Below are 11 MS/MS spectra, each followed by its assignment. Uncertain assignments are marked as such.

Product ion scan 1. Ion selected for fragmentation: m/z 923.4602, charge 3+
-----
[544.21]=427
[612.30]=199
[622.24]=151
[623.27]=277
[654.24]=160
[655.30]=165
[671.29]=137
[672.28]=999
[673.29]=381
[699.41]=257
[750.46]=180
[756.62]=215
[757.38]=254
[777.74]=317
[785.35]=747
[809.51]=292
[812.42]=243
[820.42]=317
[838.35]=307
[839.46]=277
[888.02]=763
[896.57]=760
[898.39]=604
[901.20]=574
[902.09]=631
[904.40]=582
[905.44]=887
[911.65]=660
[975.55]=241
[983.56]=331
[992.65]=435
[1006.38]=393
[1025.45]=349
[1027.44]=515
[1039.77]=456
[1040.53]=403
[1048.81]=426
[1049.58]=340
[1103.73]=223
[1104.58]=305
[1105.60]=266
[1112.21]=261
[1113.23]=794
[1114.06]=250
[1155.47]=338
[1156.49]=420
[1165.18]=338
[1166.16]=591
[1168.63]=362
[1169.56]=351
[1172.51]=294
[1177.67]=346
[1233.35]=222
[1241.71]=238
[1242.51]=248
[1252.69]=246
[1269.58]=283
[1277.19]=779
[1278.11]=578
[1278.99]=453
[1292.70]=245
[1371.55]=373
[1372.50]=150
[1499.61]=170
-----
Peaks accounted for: 544.21 y4 | 672.28 y5 | 785.35 y6 | 898.39 y7 | 1027.44 y8 | 1155.47 y9 | 1371.55 y11 | 1499.61 y12 | 750.46 y12^2+ | 612.30 b6 | 812.42 b8 | 1156.49 b11 | 1269.58 b12 | 756.62 b14^2+ | 992.65 b18^2+ | 1113.23 b20^2+ | 1177.67 b21^2+ | 1242.51 b22^2+ | 1292.70 b23^2+ | 654.24 y5-H2O | 655.30 y5-NH3 | 671.29 a7 | 699.41 b13^2+ or b7 | 673.29 y5 13C | 1372.50 y11 13C
Candidate: FAK[+8.0142]DAASLESQLQDTQELLQEETR[+10.0083] (99%)

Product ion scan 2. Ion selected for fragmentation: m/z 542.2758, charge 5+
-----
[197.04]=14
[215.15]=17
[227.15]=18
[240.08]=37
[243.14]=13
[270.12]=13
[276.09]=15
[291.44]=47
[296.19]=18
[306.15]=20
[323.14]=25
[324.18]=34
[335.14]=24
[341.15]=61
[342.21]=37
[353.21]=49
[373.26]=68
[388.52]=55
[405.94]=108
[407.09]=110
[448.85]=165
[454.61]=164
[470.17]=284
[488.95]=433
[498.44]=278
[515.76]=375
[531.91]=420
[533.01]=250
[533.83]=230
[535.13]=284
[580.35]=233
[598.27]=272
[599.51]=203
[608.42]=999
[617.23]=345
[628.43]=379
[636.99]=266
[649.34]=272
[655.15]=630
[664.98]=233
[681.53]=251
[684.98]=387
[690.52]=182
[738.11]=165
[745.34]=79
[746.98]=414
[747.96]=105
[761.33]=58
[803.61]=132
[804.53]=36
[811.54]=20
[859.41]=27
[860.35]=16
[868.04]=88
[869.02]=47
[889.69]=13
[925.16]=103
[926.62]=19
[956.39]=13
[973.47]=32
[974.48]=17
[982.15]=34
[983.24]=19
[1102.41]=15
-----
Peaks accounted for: 341.15 y3 | 470.17 y4 | 598.27 y5 | 745.34 y6 | 373.26 y6^2+ | 973.47 y8 | 608.42 y10^2+ | 405.94 y10^3+ | 664.98 y11^2+ | 407.09 b3 | 690.52 b10^2+ | 498.44 b11^3+ | 803.61 b12^2+ | 868.04 b13^2+ | 925.16 b14^2+ | 617.23 b14^3+ | 982.15 b15^2+ | 655.15 b15^3+ | 323.14 y3-H2O | 324.18 y3-NH3 | 580.35 y5-H2O | 681.53 b10-H2O^2+ | 738.11 b11-H2O^2+ | 746.98 b11^2+ or b17^3+ | 974.48 y8 13C
Candidate: LRHEFH[+57.0215]KWSTIIENNFQEGHK (35%); alternatively LRHEFHK[+57.0215]WSTIIENNFQEGHK (20%); alternatively LRH[+57.0215]EFHKWSTIIENNFQEGHK (10%)
The doubt is over which residue is modified.

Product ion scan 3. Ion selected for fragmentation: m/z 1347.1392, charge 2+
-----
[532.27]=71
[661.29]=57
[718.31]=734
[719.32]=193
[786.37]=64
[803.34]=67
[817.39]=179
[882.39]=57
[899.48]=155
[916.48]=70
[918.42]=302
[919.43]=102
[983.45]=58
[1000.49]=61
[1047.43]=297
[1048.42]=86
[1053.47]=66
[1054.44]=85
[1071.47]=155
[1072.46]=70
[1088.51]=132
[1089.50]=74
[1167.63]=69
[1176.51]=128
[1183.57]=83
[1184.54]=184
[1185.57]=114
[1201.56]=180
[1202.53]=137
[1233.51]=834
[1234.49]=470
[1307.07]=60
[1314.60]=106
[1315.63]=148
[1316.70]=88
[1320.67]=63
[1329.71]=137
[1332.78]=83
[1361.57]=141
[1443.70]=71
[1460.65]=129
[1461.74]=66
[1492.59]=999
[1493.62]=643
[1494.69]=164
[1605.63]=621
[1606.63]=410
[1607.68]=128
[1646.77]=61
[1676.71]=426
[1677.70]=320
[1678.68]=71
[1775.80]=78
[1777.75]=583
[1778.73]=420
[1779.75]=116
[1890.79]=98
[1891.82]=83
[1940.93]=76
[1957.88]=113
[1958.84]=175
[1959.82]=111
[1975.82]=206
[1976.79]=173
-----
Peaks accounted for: no assignments
Candidate: no reliable match

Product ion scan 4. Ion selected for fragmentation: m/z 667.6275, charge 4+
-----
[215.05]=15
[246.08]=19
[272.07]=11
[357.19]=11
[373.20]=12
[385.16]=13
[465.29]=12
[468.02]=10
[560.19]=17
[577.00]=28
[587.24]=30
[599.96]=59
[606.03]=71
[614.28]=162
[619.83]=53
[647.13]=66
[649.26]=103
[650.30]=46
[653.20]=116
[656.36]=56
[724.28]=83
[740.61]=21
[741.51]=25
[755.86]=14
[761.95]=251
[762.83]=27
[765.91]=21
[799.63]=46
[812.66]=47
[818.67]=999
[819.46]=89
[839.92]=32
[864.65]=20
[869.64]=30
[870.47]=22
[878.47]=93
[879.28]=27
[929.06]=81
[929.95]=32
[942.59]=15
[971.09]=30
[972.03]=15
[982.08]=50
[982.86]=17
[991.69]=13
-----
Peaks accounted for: no assignments
Candidate: unknown

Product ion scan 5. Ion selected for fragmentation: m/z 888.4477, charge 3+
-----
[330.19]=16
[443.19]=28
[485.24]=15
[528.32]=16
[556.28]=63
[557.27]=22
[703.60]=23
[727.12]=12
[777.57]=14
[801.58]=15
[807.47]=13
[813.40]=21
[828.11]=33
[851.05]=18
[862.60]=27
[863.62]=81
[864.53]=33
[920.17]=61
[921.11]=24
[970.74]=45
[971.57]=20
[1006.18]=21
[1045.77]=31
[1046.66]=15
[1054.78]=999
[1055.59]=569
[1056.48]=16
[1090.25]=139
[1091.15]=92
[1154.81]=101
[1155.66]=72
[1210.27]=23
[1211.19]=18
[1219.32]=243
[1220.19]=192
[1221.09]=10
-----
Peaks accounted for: 863.62 y15^2+ | 920.17 y16^2+ | 970.74 y17^2+ | 1006.18 y18^2+ | 1054.78 y19^2+ | 703.60 y19^3+ | 1154.81 y21^2+ | 1219.32 y22^2+ | 813.40 y22^3+ | 556.28 b5 | 1210.27 y22-H2O^2+ | 1090.25 y20^2+ or b20^2+ | 557.27 b5 13C
Candidate: IIEEAPATIATPAVFEHMEQC[+57.0215]AVK[+8.0142] (90%)

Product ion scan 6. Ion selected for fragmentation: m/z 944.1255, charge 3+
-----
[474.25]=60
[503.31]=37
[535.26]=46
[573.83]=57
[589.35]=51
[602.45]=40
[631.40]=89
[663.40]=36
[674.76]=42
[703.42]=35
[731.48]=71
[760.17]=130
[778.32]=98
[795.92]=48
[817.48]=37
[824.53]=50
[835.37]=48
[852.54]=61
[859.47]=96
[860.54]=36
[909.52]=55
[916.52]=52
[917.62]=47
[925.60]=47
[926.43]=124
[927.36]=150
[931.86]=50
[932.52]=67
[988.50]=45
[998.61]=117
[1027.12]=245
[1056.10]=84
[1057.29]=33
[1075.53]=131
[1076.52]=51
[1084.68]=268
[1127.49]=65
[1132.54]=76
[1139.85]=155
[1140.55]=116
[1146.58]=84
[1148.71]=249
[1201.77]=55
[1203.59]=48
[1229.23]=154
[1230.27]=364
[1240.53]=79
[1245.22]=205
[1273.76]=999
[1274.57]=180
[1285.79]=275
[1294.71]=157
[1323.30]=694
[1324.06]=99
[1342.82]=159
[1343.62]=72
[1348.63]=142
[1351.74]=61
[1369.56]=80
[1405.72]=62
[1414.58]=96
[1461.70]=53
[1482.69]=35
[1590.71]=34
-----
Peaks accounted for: 503.31 y4 | 631.40 y5 | 859.47 y7 | 988.50 y8 | 1075.53 y9 | 1146.58 y10 | 573.83 y10^2+ | 1348.63 y12 | 674.76 y12^2+ | 1461.70 y13 | 731.48 y13^2+ | 1590.71 y14 | 795.92 y14^2+ | 852.54 y15^2+ | 998.61 y17^2+ | 1084.68 y18^2+ | 1148.71 y19^2+ | 1230.27 y20^2+ | 1273.76 y21^2+ | 1323.30 y22^2+ | 535.26 b5 | 663.40 b6 | 835.37 b7 | 1127.49 b9 | 1240.53 b10 | 1369.56 b11 | 1482.69 b12 | 1229.23 b21^2+ | 1285.79 b22^2+ | 1342.82 b23^2+ | 1027.12 b18-H2O^2+ | 860.54 y7 13C | 1076.52 y9 13C
Candidate: GKVSYQD[+57.0215]YEIEISDASEVEKEINK (35%); alternatively GKVSYQDYE[+57.0215]IEISDASEVEKEINK (30%)
The doubt is over which residue is modified.

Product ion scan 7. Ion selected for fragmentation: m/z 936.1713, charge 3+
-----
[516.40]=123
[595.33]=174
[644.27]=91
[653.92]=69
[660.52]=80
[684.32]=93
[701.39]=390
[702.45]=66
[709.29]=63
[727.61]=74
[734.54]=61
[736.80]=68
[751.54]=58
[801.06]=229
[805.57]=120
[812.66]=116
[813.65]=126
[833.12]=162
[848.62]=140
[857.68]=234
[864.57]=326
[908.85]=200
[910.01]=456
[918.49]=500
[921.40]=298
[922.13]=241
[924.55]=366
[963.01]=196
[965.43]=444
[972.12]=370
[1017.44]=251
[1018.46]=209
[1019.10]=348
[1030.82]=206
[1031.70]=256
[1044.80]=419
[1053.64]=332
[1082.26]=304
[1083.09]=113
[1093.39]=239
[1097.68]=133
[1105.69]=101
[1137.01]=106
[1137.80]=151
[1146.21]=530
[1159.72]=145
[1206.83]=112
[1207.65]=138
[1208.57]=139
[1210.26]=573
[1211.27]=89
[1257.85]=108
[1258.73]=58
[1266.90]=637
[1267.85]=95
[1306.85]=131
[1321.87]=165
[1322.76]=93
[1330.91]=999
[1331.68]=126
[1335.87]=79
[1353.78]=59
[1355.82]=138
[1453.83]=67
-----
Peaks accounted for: 644.27 y5 | 701.39 y6 | 864.57 y7 | 965.43 y8 | 1093.39 y9 | 1206.83 y10 | 1353.78 y11 | 595.33 b5 | 805.57 b7 | 918.49 b8 | 1031.70 b9 | 1159.72 b10 | 1306.85 b11 | 653.92 b11^2+ | 1453.83 b12 | 727.61 b12^2+ | 801.06 b13^2+ | 857.68 b14^2+ | 921.40 b15^2+ | 972.12 b16^2+ | 1053.64 b17^2+ | 1082.26 b18^2+ | 1146.21 b19^2+ | 1210.26 b20^2+ | 1266.90 b21^2+ | 1330.91 b22^2+ | 684.32 y6-NH3 | 1097.68 y18-H2O^2+ | 848.62 b14-H2O^2+ | 963.01 b16-H2O^2+ | 1044.80 b17-H2O^2+ | 1257.85 b21-H2O^2+ | 1321.87 b22-H2O^2+ | 516.40 y4 or b9^2+ | 702.45 y6 13C
Candidate: ISSH[+57.0215]IPLIIQFFM[+15.9949]LQTYGQQLQK (55%); alternatively [+57.0215]-ISSHIPLIIQFFM[+15.9949]LQTYGQQLQK (15%)
The doubt is over which residue is modified.

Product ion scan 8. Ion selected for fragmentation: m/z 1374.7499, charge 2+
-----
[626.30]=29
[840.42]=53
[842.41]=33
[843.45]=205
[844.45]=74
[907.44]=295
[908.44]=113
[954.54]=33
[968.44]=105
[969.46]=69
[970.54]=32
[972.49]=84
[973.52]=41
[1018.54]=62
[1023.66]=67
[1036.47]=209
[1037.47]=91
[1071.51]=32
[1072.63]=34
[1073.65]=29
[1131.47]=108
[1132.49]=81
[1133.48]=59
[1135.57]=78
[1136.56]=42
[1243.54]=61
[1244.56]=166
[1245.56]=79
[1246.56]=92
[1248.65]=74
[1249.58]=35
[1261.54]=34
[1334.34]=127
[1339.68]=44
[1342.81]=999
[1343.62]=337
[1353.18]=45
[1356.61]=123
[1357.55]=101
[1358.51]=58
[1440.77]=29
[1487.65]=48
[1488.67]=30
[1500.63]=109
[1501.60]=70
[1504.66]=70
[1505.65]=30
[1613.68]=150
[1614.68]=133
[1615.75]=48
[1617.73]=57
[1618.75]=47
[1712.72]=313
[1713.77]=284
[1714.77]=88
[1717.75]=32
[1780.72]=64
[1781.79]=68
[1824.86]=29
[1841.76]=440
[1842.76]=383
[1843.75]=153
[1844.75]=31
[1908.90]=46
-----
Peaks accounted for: 626.30 y5 | 907.44 y8 | 1036.47 y9 | 1135.57 y10 | 1248.65 y11 | 1504.66 y13 | 1617.73 y14 | 1908.90 y16 | 1023.66 y17^2+ | 840.42 b7 | 968.44 b8 | 1131.47 b9 | 1244.56 b10 | 1500.63 b12 | 1613.68 b13 | 1712.72 b14 | 1841.76 b15 | 1018.54 y9-H2O | 1487.65 y13-NH3 | 1824.86 b15-NH3 | 908.44 y8 13C | 969.46 b8 13C | 1037.47 y9 13C | 1132.49 b9 13C | 1136.56 y10 13C | 1245.56 b10 13C | 1249.58 y11 13C | 1488.67 y13-NH3 13C | 1501.60 b12 13C | 1505.65 y13 13C | 1614.68 b13 13C | 1618.75 y14 13C | 1713.77 b14 13C | 1842.76 b15 13C
Candidate: TFEIIVHQYIQQLVEPALSM[+15.9949]LQK[+4.0251] (99%)

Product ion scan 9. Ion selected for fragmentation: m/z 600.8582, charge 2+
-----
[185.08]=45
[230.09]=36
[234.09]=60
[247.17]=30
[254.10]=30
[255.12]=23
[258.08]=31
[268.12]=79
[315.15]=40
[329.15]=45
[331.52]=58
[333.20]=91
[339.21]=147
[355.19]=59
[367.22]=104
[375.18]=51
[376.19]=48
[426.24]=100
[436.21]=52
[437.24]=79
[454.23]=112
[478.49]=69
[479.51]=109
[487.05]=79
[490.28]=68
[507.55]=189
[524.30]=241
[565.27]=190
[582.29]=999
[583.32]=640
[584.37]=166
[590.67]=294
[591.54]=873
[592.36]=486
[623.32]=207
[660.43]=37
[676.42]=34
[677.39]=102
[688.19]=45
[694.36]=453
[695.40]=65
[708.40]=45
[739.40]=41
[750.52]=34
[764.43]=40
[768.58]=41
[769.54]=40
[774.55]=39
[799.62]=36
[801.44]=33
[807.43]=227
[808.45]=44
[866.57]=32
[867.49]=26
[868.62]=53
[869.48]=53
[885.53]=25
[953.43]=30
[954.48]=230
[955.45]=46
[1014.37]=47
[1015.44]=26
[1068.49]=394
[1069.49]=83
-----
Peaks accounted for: 437.24 y4 | 524.30 y5 | 623.32 y6 | 694.36 y7 | 807.43 y8 | 954.48 y9 | 1068.49 y10 | 247.17 b2 | 677.39 b6 | 764.43 b7 | 454.23 b9^2+ | 676.42 y7-H2O | 230.09 b2-NH3 | 490.28 b4-NH3 | 660.43 b6-NH3 | 591.54 precursor-H2O^2+ | 695.40 y7 13C | 808.45 y8 13C | 955.45 y9 13C | 1069.49 y10 13C
Candidate: K[+4.0251]NFIAVSAANR[+6.0201] (99%)

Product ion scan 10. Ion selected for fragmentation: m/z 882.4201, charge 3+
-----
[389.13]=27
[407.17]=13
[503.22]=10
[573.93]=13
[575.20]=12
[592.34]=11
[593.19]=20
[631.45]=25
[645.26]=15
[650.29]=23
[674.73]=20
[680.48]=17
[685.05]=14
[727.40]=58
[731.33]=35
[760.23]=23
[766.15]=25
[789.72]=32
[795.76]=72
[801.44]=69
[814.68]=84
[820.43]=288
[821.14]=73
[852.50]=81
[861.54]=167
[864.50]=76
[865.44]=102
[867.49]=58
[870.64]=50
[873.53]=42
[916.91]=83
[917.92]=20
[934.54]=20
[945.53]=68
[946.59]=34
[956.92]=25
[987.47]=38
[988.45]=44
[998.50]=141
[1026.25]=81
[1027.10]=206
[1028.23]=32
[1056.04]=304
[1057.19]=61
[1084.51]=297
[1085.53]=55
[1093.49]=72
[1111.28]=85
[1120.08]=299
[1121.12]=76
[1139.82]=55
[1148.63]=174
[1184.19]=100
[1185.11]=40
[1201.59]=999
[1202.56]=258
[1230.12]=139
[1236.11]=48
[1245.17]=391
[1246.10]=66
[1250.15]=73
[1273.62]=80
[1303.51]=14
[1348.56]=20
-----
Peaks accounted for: 760.23 y6 | 988.45 y8 | 731.33 y13^2+ | 852.50 y15^2+ | 916.91 y16^2+ | 998.50 y17^2+ | 1056.04 y18^2+ | 1120.08 y19^2+ | 1201.59 y20^2+ | 1245.17 y21^2+ | 407.17 b3 | 650.29 b5 | 1250.15 b21^2+ | 1111.28 y19-H2O^2+ | 1236.11 y21-H2O^2+ | 389.13 b3-H2O | 820.43 b14-H2O^2+ | 1184.19 b20-H2O^2+
Candidate: [+57.0215]-VSYQDYEIEISDASEVEKEINK (60%)

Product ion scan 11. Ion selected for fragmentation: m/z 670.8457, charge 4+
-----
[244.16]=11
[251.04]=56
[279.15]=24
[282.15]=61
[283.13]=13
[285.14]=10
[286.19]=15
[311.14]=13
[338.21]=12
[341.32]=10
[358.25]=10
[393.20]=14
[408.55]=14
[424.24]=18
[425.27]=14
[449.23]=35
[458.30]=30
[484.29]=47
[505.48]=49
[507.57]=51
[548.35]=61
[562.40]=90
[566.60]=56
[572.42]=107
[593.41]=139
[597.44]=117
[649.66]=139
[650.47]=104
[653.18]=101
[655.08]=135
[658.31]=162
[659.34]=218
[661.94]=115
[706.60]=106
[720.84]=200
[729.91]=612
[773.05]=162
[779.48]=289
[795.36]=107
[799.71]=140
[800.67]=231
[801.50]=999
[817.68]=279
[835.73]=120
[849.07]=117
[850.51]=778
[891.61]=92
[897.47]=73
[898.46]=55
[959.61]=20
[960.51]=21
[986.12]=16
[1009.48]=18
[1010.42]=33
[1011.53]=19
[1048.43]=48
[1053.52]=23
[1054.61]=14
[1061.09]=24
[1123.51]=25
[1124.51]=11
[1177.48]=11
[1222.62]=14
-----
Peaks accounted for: 282.15 y2 | 458.30 y7^2+ | 572.42 y9^2+ | 729.91 y12^2+ | 779.48 y13^2+ | 835.73 y14^2+ | 801.50 y20^3+ | 850.51 y21^3+ | 279.15 b2 | 1010.42 b8 | 1123.51 b9 | 562.40 b9^2+ | 800.67 b20^3+ | 897.47 y7-H2O | 251.04 a2 | 720.84 y18^3+ or y12-H2O^2+ | 1011.53 b8 13C | 1124.51 b9 13C
Candidate: MFNQDIEK[+4.0251]LVEGEEVVR[+6.0201]ENETR[+6.0201] (99%)

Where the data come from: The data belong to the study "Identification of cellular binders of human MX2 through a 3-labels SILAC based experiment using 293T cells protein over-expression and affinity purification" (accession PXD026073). The sample material stems from Homo sapiens. SILAC-labelled 293T cells transfected with tagged constructs; streptavidin affinity purification; pooled samples on SDS-PAGE, in-gel trypsin digestion; nanoLC C18 reversed phase, Orbitrap Velos Pro, data-dependent Top20 CID. Digest: trypsin. The experiment used LTQ Orbitrap Velos as its mass spectrometer. MS2 resolution: low (0.5 m/z tolerance).